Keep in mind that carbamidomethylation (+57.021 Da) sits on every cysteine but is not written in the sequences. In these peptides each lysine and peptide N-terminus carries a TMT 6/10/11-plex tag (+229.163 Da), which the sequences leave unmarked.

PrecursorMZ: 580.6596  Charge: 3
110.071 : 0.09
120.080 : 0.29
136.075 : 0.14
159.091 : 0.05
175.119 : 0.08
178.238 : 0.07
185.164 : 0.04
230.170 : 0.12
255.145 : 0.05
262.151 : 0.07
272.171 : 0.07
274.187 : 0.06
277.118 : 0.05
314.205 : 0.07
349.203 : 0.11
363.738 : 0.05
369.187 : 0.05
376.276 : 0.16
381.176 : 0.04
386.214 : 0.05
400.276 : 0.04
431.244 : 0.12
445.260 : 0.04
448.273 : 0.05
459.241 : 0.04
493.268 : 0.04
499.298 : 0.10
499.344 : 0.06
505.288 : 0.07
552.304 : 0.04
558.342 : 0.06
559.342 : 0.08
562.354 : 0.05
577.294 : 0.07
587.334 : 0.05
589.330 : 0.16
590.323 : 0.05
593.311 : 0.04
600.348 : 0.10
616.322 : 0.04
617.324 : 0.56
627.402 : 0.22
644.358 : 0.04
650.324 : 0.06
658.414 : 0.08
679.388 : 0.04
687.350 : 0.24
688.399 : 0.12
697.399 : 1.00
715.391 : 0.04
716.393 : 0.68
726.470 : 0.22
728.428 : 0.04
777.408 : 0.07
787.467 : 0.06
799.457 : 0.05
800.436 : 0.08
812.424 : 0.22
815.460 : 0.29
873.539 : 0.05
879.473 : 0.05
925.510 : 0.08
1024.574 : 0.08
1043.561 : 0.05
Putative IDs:
#1 GGSWVVIDPTINPR [firm]
Molecular formula: C76[13C]4H127N20[15N]O22; Monoisotopic mass: 1738.9569 Da; Precursor mass error: +0.0 ppm; Intensity explained: 57%; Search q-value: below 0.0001; Protein: Acetyl-CoA carboxylase 1 (ACACA, A0ABI8ACI9); Position in protein: 2129-2142
Explained peaks:
697.40,y6
716.39,b5
617.32,b4
815.46,b6
812.42,y7
589.33,a4
431.24,b3
230.17,intact tag
688.40,a5
349.20,y6^2
600.35,y5
499.30,y4
925.51,y8
1024.57,y9
175.12,y1
272.17,y2
787.47,a6
255.15,y2-NH3
159.09,immonium W
369.19,y3-NH3
386.21,y3
679.39,y6-H2O

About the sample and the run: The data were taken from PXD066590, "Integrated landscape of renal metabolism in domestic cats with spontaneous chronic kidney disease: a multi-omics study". In terms of species, the sample is from Felis catus. Protease: trypsin. These spectra were measured on Orbitrap Fusion Lumos.